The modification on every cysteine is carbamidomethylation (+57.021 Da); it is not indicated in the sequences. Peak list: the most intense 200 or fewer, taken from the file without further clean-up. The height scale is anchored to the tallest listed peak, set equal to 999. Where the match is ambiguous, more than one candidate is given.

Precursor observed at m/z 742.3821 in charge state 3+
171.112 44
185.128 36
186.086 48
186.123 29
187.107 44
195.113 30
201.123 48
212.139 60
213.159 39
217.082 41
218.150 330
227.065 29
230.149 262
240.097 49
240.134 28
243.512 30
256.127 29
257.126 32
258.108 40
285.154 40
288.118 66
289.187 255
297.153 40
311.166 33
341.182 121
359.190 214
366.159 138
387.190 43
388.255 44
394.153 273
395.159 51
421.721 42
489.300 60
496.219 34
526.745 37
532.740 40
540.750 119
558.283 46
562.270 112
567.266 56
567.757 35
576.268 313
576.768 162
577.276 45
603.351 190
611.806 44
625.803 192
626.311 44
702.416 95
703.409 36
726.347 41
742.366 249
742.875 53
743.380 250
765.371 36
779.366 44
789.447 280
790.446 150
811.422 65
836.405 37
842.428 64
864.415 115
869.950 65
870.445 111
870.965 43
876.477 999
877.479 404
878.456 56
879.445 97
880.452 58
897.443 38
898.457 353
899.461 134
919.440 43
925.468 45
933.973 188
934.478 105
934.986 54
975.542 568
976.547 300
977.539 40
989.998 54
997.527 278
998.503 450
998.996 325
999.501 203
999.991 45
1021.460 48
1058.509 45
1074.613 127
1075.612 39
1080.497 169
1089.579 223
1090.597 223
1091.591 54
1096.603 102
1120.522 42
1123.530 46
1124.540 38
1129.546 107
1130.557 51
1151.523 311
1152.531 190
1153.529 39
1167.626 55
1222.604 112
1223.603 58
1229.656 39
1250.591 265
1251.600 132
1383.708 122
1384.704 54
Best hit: TKEQANAVSEAVVSSVNTVAAK with a sodium ion in place of a proton (+21.982 Da); the site is not settled
P(correct): 90%
Observed mass: 2224.124 Da
Marked peaks: internal AV 171.112, internal AN 186.086, internal VS 187.107, y2-NH3 201.123, b2-H2O 212.139, y2 218.150, b2 230.149, internal EQ-H2O 240.097, internal ANA 257.126, internal EQ 258.108, internal NAV 285.154, y3 289.187, b3-H2O 341.182, b3 359.190, y4 388.255, b8 2+ 421.721, y5 489.300, b10 2+ 540.750, b5 558.283, b11-H2O 2+ 567.266, b11-NH3 2+ 567.757, b11 2+ 576.268, b11 2+ M+1 576.768, y6 603.351, b12 2+ 625.803, b12 2+ M+1 626.311, y7 702.416, b7-NH3 726.347, y8 789.447, y8 M+1 790.446, b8 842.428, y18 2+ 869.950, y18 2+ M+1 870.445, y9 876.477, y9 M+1 877.479, b18 2+ 919.440, y19-NH3 2+ 925.468, y19 2+ 933.973, y19 2+ M+1 934.478, y19 2+ M+2 934.986, y10 975.542, y10 M+1 976.547, y20-NH3 2+ 989.998, y20 2+ 998.503, y20 2+ M+1 998.996, y20 2+ M+2 999.501, y11 1074.613, y11 M+1 1075.612, b10 1080.497, a11 1123.530, a11 M+1 1124.540, b11 1151.523, b11 M+1 1152.531, b11 M+2 1153.529, a12 1222.604, a12 M+1 1223.603, b12 1250.591, b12 M+1 1251.600, y14 1383.708, y14 M+1 1384.704

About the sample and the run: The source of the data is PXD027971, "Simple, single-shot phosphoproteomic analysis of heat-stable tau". Species listed for the study: Macaca mulatta and Rattus norvegicus. The study develops an antibody-free, single-shot LC-MS/MS method to profile phosphorylation across the whole heat-stable tau protein, first in young versus aged rat frontal cortex and then in rhesus macaque prefrontal cortex. Macaques of different ages, young (<18 years) and aged (>18 years), including an aged animal with known low tau phosphorylation, were analysed. Each sample was run as total lysate and after TiO2 phosphopeptide enrichment, using either DTT or TCEP reduction. Recorded for this sample: material: dorsolateral prefrontal cortex; time: 19.5 years of age; age group: aged, low tau phosphorylation; extract: heat-stable fraction, total lysate (unenriched). Proteolytic enzyme: trypsin. Spectrometer: Q Exactive.